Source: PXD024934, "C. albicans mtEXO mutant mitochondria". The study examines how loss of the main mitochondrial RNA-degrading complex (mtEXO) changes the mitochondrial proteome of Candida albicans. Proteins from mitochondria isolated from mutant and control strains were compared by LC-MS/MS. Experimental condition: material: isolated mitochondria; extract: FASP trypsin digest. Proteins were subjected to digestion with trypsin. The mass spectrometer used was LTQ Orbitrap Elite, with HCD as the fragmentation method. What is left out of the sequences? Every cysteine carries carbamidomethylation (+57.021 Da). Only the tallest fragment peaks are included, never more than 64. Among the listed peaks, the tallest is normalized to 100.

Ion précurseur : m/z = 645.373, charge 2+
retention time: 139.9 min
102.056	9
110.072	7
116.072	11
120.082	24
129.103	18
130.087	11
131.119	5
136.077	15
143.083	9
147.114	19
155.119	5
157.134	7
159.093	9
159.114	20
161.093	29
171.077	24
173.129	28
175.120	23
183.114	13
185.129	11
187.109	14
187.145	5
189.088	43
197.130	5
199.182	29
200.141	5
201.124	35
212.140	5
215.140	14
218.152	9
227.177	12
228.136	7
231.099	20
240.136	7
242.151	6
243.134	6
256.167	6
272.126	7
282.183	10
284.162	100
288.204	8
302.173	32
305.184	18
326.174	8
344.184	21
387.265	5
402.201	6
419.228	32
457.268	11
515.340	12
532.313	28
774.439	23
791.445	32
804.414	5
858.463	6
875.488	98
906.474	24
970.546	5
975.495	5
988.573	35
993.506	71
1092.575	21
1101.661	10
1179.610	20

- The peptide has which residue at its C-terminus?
  Residue: lysine (K).

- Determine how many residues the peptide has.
  12 residues.

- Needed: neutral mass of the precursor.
  Subtract 1.00728 from the m/z and multiply the result by 2: 1288.731 Da.

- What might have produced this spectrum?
  TSLITEILNSAK [high]

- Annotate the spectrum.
  147.114 -> y(1), 218.152 -> y(2), 305.184 -> y(3), 419.228 -> y(4), 532.313 -> y(5), 774.439 -> y(7), 875.488 -> y(8), 988.573 -> y(9), 1101.661 -> y(10), 189.088 -> b(2), 302.173 -> b(3), 129.103 -> y(1)-18, 130.087 -> y(1)-17, 200.141 -> y(2)-18, 201.124 -> y(2)-17, 402.201 -> y(4)-17, 858.463 -> y(8)-17, 171.077 -> b(2)-18, 284.162 -> b(3)-18, 161.093 -> a(2), 187.145 -> int. IT-28, 197.130 -> int. IT-18, 199.182 -> int. LI-28, 215.140 -> int. IT, 227.177 -> int. LI, 228.136 -> int. LN, 231.099 -> int. TE, 243.134 -> int. EI, 326.174 -> int. ITE-18, 344.184 -> int. ITE, 457.268 -> int. LITE, 102.056 -> imm(E)

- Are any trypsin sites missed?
  No missed cleavages.

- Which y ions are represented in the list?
  y1, y2, y3, y4, y5, y7, y8, y9 and y10.

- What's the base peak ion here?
  m/z 284.162: b(3)-18, the first 3 residues (TSL), charge 1+ after loss of water.

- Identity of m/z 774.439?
  Assignment for m/z 774.439: y(7), i.e. the last 7 residues (EILNSAK), charge 1+.